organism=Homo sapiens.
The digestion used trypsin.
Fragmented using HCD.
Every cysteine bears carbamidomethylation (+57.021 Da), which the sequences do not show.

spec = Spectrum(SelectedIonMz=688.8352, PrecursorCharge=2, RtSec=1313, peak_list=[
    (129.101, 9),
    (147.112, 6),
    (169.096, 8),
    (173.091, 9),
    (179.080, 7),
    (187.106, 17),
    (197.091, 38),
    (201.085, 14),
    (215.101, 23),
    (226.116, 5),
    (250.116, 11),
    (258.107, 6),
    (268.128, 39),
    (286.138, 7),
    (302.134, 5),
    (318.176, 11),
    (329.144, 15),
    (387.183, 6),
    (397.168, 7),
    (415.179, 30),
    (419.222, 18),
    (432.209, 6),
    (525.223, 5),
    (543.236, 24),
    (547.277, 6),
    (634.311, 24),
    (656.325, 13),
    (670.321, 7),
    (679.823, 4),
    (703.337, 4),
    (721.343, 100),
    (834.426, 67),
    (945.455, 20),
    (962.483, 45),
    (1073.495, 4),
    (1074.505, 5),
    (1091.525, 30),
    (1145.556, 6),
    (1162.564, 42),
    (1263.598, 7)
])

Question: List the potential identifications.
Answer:
- [Acetyl]-ATAEQISSQTGNK	99%

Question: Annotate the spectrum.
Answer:
- 147.11: y1
- 318.18: y3
- 419.22: y4
- 547.28: y5
- 634.31: y6
- 721.34: y7
- 834.43: y8
- 962.48: y9
- 1091.53: y10
- 1162.56: y11
- 1263.60: y12
- 215.10: b2
- 286.14: b3
- 415.18: b4
- 543.24: b5
- 656.33: b6
- 129.10: y1-H2O
- 703.34: y7-H2O
- 945.46: y9-NH3
- 1074.51: y10-NH3
- 197.09: b2-H2O
- 268.13: b3-H2O
- 397.17: b4-H2O
- 525.22: b5-H2O
- 187.11: a2
- 387.18: a4
- 679.82: precursor-H2O(2+)
- 173.09: internal-TA
- 201.09: internal-AE
- 258.11: internal-EQ
- 302.13: internal-TAE
- 329.14: internal-AEQ

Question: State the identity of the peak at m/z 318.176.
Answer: For m/z 318.176, the assignment is y3: the last 3 residues (GNK), charge 1+.

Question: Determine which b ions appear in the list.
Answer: b2, b3, b4, b5 and b6.